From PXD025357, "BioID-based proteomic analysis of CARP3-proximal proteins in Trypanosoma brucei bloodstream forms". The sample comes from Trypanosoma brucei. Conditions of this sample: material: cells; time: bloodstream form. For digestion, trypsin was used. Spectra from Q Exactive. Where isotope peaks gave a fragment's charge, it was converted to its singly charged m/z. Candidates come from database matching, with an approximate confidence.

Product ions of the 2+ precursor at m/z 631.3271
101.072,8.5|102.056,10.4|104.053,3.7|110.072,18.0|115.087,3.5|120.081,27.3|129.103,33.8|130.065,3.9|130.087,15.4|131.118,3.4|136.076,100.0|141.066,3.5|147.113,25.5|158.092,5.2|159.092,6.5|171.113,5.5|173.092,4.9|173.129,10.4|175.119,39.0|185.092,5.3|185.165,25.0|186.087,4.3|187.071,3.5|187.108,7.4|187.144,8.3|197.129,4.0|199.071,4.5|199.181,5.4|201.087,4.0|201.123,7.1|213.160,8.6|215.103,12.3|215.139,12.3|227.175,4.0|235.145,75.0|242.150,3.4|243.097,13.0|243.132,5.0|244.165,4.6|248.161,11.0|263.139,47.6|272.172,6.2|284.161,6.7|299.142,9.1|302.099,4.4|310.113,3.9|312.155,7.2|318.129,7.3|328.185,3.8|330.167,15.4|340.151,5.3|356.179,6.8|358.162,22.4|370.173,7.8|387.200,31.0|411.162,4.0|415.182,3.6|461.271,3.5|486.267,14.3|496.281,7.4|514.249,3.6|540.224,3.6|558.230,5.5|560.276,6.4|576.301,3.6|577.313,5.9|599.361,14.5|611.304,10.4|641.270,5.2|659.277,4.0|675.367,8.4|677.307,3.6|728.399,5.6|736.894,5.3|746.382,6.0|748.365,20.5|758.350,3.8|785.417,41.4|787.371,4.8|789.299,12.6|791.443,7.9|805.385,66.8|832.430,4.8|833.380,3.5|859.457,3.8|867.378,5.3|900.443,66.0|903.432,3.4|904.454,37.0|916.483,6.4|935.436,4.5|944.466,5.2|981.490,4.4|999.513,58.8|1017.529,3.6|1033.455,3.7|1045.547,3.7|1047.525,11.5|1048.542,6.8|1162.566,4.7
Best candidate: VYVDGELVPDR (0.99)
Mods: none | Formula: C56H88N14O19 | Precursor error: +3.7 ppm | Explained intensity: 48% | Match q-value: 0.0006 | Protein: Uncharacterized protein (Tb11.01.1020, Q384A3) | Measured neutral mass: 1260.640 Da | Residues whose order the peaks leave open: E6-L7, P9-D10
Fragment annotation: 102.056 (immonium E) | 136.076 (immonium Y) | 158.092 (y1-NH3) | 175.119 (y1) | 185.165 (int LV-CO) | 187.071 (int GE) | 187.108 (int VD-CO) | 197.129 (int VP) | 213.160 (int LV) | 215.103 (int VD) | 215.139 (int EL-CO) | 235.145 (a2) | 243.132 (int EL) | 263.139 (b2) | 302.099 (int DGE) | 312.155 (int VPD) | 370.173 (y3-NH3) | 387.200 (y3) | 415.182 (int DGEL) | 486.267 (y4) | 728.399 (y6) | 785.417 (y7) | 900.443 (y8) | 999.513 (y9) | 1162.566 (y10)